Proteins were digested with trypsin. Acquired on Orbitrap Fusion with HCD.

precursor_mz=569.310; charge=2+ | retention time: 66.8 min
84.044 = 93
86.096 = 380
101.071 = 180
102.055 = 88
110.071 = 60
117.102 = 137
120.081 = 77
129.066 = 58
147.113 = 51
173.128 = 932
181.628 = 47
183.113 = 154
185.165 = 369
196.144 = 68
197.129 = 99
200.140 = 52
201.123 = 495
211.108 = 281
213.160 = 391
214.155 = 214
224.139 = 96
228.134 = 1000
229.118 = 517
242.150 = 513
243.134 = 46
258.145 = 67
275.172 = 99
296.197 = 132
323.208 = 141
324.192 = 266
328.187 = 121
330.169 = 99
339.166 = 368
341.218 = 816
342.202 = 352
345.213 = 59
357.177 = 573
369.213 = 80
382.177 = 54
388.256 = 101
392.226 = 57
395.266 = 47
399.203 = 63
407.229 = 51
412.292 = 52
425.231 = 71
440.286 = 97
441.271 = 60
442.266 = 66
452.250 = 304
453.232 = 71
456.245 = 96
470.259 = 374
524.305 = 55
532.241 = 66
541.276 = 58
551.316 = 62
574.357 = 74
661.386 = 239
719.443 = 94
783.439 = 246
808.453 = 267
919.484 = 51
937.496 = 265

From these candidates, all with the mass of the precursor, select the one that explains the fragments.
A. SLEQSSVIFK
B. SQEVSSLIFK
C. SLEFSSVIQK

SLEFSSVIQK, candidate C. Match counts for b and y ions: 5 for A, 1 for B and 9 for C.

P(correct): 99%
Explained peaks: 147.113 is y1, 275.172 is y2, 388.256 is y3, 574.357 is y5, 661.386 is y6, 808.453 is y7, 937.496 is y8, 201.123 is b2, 330.169 is b3, 258.145 is y2-NH3, 919.484 is y8-H2O, 183.113 is b2-H2O, 173.128 is a2, 341.218 is internal-VIQ, 84.044 is imm. E-H2O, 86.096 is imm. L/I, 101.071 is imm. Q, 102.055 is imm. E, 120.081 is imm. F